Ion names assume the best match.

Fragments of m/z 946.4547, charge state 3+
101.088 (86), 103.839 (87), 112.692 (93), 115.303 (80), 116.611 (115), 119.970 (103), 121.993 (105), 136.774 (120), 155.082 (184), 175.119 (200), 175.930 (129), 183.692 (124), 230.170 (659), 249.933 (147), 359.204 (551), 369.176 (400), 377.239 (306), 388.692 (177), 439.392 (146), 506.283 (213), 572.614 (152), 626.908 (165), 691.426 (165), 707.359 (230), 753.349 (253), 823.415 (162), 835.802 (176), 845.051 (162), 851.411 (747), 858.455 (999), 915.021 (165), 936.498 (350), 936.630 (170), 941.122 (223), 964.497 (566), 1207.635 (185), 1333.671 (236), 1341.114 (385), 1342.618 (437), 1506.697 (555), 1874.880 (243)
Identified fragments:
  175.119 y1
  230.170 tag ion
  359.204 y3
  369.176 int(PGVD)
  377.239 b1
  506.283 b2
  707.359 b4
  753.349 y13²⁺
  823.415 a6
  851.411 b6
  858.455 y7
  936.498 a7
  964.497 b7
Plausible peptides: {"(tmt)-FESNSGLPGVDESTSQDQSQRPSR": "very likely"}
Modified residues: a TMT 6/10/11-plex tag on the N-terminus; Calculated monoisotopic mass: 2836.3426 Da; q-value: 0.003; Taxon: Canis lupus

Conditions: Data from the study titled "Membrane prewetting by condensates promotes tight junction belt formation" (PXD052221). In terms of species, the sample is from Canis lupus familiaris. The sample: strain: MDCK-II. Enzymatic digestion was performed using trypsin. The measurements were made on Orbitrap Fusion Lumos.